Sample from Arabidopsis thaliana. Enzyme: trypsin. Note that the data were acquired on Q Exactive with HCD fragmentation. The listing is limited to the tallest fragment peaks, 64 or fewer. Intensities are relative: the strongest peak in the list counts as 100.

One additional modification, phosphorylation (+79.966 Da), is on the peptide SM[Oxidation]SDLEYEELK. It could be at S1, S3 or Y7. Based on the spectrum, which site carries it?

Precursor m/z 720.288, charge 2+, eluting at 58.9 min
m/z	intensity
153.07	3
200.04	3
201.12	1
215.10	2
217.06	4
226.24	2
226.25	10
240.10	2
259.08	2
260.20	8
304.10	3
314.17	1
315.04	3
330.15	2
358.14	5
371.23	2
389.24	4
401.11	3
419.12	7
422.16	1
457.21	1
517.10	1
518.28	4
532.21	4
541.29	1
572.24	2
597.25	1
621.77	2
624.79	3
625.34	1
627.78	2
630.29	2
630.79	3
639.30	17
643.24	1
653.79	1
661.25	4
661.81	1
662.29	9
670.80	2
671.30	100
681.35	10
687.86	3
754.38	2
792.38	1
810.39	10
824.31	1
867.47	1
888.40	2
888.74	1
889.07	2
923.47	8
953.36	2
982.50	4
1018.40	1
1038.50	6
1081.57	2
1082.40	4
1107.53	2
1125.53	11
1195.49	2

It sits on S1: S[Phospho]M[Oxidation]SDLEYEELK. b2 at 315.04 and y9 at 1125.53 can be explained by S1 but not by S3. S1, not Y7, is consistent with y5 at 681.35, y6 at 810.39 and y9 at 1125.53.

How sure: almost certain, 99%
Explained peaks: y2 260.20, y3 389.24, y4 518.28, y5 681.35, y6 810.39, y7 923.47, y8 1038.50, y9 1125.53, b2 315.04, b4 517.10, y3-H2O 371.23, y6-H2O 792.38, y9-H2O 1107.53, y10-H2O(2+) 627.78, b2-H3PO4 217.06, b3-H3PO4 304.10, b4-H3PO4 419.12, b5-H3PO4 532.21, b6-H3PO4 661.25, b7-H3PO4 824.31, b8-H3PO4 953.36, b9-H3PO4 1082.40, b10-H3PO4 1195.49, precursor-H3PO4(2+) 671.30, EYE internal 422.16